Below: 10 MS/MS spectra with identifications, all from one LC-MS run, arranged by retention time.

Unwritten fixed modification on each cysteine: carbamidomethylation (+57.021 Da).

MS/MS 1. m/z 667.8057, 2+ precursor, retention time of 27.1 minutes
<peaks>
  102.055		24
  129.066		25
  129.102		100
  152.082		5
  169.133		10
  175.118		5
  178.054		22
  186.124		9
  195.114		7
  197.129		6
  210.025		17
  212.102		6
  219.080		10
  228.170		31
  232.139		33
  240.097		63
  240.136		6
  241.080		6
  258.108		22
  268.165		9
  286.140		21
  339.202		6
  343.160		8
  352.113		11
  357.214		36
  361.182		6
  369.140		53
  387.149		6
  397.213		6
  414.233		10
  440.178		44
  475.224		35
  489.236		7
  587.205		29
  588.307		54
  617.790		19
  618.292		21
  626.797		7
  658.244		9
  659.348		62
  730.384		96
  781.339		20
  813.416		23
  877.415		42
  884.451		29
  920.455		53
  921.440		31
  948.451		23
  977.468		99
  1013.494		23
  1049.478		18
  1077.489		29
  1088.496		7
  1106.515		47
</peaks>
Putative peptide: EQEAM(ox)AALNEGR
Assignment confidence: high, 99%
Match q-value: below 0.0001; Residues the ladder does not order: E1-Q2
Fragment ions: y1 +R 175.118, y2 +G 232.139, y3 +E 361.182, y4 +N 475.224, y5 +L 588.307, y6 +A 659.348, y7 +A 730.384, y8 +M(ox) 877.415, y9 +A 948.451, y10 +E 1077.489, b2 +EQ 258.108, b3 +E 387.149, y8-CH4SO 813.416, y9-CH4SO 884.451, y10-CH4SO 1013.494, b2-H2O 240.097, b2-NH3 241.080, b3-H2O 369.140, b4-H2O 440.178, b5-H2O 587.205, b6-H2O 658.244, a1 102.055, internal AM(ox) 219.080

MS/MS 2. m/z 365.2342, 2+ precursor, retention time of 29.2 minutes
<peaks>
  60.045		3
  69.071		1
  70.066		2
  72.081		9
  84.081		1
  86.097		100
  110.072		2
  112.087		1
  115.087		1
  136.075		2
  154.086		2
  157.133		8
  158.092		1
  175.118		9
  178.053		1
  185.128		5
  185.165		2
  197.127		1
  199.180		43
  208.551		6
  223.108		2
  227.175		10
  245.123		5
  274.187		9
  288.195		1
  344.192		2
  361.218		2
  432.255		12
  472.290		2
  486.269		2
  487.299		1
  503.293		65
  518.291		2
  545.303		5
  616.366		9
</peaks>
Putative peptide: LLAAVSR
Assignment confidence: high, 99%
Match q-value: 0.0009; Residues the ladder does not order: V5-S6
Fragment ions: y1 +R 175.118, y3 +VS 361.218, y4 +A 432.255, y5 +A 503.293, b2 +LL 227.175, y1-NH3 158.092, y2-NH3 245.123, y3-NH3 344.192, y5-NH3 486.269, a2 199.180, internal LA-CO 157.133, internal LA 185.128, S immonium 60.045, V immonium 72.081, L/I immonium 86.097, R-NH3 immonium 112.087

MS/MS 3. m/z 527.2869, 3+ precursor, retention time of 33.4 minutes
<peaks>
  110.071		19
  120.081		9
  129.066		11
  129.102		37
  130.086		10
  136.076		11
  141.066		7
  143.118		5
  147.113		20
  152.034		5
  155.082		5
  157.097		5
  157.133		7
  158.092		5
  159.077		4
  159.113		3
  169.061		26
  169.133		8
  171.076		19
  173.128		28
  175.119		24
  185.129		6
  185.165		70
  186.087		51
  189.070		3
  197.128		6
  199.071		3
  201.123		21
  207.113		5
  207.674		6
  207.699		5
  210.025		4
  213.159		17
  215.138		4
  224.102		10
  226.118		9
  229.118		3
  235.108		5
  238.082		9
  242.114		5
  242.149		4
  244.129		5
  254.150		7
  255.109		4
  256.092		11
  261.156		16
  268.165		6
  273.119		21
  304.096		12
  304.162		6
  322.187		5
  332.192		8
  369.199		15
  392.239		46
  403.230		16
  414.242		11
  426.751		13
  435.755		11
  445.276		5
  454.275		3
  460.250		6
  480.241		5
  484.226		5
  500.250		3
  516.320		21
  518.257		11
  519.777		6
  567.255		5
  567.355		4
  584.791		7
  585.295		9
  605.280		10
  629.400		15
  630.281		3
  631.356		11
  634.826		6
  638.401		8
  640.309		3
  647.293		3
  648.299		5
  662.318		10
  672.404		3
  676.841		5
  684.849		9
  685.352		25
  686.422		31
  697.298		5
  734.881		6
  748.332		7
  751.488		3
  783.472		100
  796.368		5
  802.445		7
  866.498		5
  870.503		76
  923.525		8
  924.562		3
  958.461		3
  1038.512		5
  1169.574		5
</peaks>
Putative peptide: LVTVDNHEVQLANK
Assignment confidence: fairly high, 90%
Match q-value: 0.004; Residues the ladder does not order: L1-V2, T3-E8, V9-Q10
Fragment ions: y1 +K 147.113, y2 +N 261.156, y3 +A 332.192, y4 +L 445.276, y6 +VQ 672.404, b2 +LV 213.159, y1-H2O 129.102, y1-NH3 130.086, y2-NH3 244.129, a2 185.165, H immonium 110.071

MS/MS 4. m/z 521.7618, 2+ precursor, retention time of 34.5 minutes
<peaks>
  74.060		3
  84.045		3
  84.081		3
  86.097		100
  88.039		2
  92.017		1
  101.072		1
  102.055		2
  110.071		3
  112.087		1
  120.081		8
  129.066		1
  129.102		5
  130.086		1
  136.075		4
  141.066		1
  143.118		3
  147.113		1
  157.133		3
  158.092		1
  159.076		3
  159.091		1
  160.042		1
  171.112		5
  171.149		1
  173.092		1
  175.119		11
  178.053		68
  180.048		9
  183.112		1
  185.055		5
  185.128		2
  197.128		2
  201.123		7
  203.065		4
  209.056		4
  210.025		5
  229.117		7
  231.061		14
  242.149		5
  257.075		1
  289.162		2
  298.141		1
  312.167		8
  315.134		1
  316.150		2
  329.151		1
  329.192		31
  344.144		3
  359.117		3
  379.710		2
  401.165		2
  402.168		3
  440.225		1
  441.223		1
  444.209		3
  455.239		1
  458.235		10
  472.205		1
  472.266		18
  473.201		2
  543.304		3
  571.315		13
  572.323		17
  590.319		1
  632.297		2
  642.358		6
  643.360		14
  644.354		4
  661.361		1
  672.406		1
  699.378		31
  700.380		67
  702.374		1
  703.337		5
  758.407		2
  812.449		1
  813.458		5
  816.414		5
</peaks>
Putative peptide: DDIGALEPGR
Assignment confidence: high, 99%
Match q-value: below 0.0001; Residues the ladder does not order: P8-G9
Fragment ions: y1 +R 175.119, y3 +PG 329.192, y4 +E 458.235, y5 +L 571.315, y6 +A 642.358, y7 +G 699.378, b2 +DD 231.061, b3 +I 344.144, b4 +G 401.165, b5 +A 472.205, y1-NH3 158.092, y3-NH3 312.167, y4-H2O 440.225, y9-H2O++ 455.239, a1 88.039, a2 203.065, a3 316.150, a5 444.209, internal GA-CO 101.072, internal GA 129.066, internal IG-CO 143.118, internal AL-CO 157.133, internal IG 171.112, internal AL 185.128, internal DI-CO 201.123, internal DI 229.117, internal IGA 242.149, E-H2O immonium 84.045, L/I immonium 86.097, E immonium 102.055, R-NH3 immonium 112.087

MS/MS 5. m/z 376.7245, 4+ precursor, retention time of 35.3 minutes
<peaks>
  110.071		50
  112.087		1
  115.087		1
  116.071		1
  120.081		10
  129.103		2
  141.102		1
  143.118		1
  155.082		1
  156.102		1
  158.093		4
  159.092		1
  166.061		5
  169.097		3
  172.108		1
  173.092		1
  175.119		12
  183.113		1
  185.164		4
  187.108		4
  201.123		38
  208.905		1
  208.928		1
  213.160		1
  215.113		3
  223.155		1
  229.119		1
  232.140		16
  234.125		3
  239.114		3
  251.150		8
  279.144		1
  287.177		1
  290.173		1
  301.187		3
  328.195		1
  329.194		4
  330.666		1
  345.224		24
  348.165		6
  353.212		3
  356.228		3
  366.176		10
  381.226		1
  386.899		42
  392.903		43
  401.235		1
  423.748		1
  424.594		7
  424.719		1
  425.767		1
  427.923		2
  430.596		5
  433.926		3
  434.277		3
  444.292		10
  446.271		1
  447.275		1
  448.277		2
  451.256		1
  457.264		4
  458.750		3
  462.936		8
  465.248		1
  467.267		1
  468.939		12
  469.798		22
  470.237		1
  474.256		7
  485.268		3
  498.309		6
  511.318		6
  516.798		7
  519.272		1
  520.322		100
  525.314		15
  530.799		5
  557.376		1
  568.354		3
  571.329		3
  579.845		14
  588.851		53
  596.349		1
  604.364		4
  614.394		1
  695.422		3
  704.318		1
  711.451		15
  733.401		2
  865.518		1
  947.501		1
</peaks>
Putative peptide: VDIHTARPGIVIGR
Assignment confidence: high, 99%
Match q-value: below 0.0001; Residues the ladder does not order: none
Fragment ions: y1 +R 175.119, y2 +G 232.140, y3 +I 345.224, y4 +V 444.292, y5 +I 557.376, y6 +G 614.394, y7 +P 711.451, y7++ 356.228, y8++ +R 434.277, y9++ +A 469.798, y10++ +T 520.322, y11++ +H 588.851, y11+++ 392.903, y12+++ +I 430.596, y13+++ +D 468.939, b4 465.248, b9 947.501, b9++ 474.256, b10++ +I 530.799, y1-NH3 158.093, y2-NH3 215.113, y3-NH3 328.195, y8-NH3++ 425.767, y10-H2O++ 511.318, y11-H2O++ 579.845, b11-H2O++ 571.329, a2 187.108, internal PG 155.082, internal TA 173.092, internal IV-CO 185.164, internal DI-CO 201.123, internal IV 213.160, internal IH-CO 223.155, internal DI 229.119, internal HT 239.114, internal IH 251.150, internal TAR 329.194, internal DIH 366.176, H immonium 110.071, R-NH3 immonium 112.087

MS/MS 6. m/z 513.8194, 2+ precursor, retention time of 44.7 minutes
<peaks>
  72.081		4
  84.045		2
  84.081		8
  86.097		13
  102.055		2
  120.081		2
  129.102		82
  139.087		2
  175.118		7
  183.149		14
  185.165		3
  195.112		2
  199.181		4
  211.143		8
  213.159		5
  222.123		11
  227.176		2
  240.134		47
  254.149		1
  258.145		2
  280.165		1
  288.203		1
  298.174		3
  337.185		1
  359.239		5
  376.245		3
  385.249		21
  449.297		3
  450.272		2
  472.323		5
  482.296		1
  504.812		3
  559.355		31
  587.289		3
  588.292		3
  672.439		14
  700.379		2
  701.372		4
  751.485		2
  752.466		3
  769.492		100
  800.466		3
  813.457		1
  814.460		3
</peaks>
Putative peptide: EKPLSIALR
Assignment confidence: high, 99%
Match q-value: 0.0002; Residues the ladder does not order: none
Fragment ions: y1 +R 175.118, y2 +L 288.203, y3 +A 359.239, y4 +I 472.323, y5 +S 559.355, y6 +L 672.439, y7 +P 769.492, y7++ 385.249, y8++ +K 449.297, b2 +EK 258.145, y7-H2O 751.485, y7-NH3 752.466, y7-H2O++ 376.245, b2-H2O 240.134, b3-H2O 337.185, b4-H2O 450.272, a1 102.055, parent-H2O++ 504.812, internal PL-CO 183.149, internal PL 211.143, internal PLS-H2O 280.165, internal PLS 298.174, internal PLSIA 482.296, E-H2O immonium 84.045, K-NH3 immonium 84.081, L/I immonium 86.097

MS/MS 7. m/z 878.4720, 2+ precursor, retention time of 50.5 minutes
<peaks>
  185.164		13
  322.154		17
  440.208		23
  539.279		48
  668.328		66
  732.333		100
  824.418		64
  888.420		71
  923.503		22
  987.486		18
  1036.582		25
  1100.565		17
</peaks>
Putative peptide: DLAGTVVLVGVPTPDM(ox)R
Assignment confidence: fairly high, 90%
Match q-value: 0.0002; Residues the ladder does not order: D1-V7, G10-V11, P12-D15, M16-R17
Fragment ions: y2 +M(ox)R 322.154, y6 732.333, y8 +GV 888.420, y9 +V 987.486, y10 +L 1100.565, y6-CH4SO 668.328, y8-CH4SO 824.418, b5-H2O 440.208, b6-H2O 539.279

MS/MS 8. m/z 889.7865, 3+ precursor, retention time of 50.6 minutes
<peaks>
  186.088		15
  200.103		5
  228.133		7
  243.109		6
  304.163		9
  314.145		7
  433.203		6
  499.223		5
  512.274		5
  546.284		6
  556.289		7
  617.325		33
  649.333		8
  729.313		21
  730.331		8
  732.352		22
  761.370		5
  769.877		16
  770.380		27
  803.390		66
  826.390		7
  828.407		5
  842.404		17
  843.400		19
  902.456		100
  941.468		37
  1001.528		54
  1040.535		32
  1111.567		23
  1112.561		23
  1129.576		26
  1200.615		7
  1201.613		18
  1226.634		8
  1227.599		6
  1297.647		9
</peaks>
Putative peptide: LADEHYLVVANAGNAQVVADALEER
Assignment confidence: high, 99%
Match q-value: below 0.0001; Residues the ladder does not order: L1-A2, D3-Y6, N11-N14, E24-R25
Fragment ions: y2 +ER 304.163, y3 +E 433.203, y4 +L 546.284, y5 +A 617.325, y6 +D 732.352, y7 +A 803.390, y8 +V 902.456, y9 +V 1001.528, y10 +Q 1129.576, y11 +A 1200.615, y23+++ 828.407, b6 729.313, b7 +L 842.404, b8 +V 941.468, b9 +V 1040.535, b10 +A 1111.567, b10++ 556.289, b15++ 769.877, y10-NH3 1112.561, y12-NH3 1297.647, y12-NH3++ 649.333, y15-NH3++ 770.380, b15-NH3++ 761.370, internal AN 186.088, internal AQ 200.103, internal QV 228.133, internal NAG 243.109, internal NAQ 314.145, b7 iso1 843.400

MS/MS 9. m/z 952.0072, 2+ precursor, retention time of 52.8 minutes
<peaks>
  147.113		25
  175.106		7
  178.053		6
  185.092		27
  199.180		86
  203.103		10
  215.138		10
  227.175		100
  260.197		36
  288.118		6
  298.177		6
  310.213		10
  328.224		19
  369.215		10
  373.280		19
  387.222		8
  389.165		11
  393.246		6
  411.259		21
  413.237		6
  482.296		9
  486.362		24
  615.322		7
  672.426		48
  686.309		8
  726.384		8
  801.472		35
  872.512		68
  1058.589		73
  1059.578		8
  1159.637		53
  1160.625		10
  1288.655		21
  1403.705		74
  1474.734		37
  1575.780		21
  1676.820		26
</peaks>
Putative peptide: ILTTADETWAEGELILK
Assignment confidence: high, 99%
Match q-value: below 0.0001; Residues the ladder does not order: D6-E7, G12-E13
Fragment ions: y1 +K 147.113, y2 +L 260.197, y3 +I 373.280, y4 +L 486.362, y6 +GE 672.426, y7 +E 801.472, y8 +A 872.512, y9 +W 1058.589, y10 +T 1159.637, y12 +DE 1403.705, y13 +A 1474.734, y14 +T 1575.780, y15 +T 1676.820, b2 +IL 227.175, b3 +T 328.224, b3-H2O 310.213, b4-H2O 411.259, b5-H2O 482.296, a2 199.180, internal TT-CO 175.106, internal TT-H2O 185.092, internal TT 203.103, internal LT 215.138, internal TAD 288.118, internal LTTA 387.222, internal TTAD 389.165, internal GELI 413.237

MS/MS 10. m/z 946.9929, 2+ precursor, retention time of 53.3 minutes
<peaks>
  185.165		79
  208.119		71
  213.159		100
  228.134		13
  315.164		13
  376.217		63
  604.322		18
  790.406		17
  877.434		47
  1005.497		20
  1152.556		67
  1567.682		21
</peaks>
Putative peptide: VLLNSDVFQSWDITQK
Assignment confidence: fairly high, 90%
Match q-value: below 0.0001; Residues the ladder does not order: V1-L2, L3-V7, D12-I13, T14-K16
Fragment ions: y3 +TQK 376.217, y5 +DI 604.322, y6 +W 790.406, y7 +S 877.434, y8 +Q 1005.497, y9 +F 1152.556, b2 +VL 213.159, a2 185.165, internal LN 228.134, internal LNS 315.164

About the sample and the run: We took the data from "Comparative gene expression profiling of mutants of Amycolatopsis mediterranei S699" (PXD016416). This sample is of Amycolatopsis mediterranei S699 origin. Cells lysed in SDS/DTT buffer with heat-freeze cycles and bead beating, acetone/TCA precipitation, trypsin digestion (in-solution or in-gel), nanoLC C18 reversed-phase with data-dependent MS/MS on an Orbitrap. The protein sample was treated with trypsin for digestion. Spectra from Q Exactive.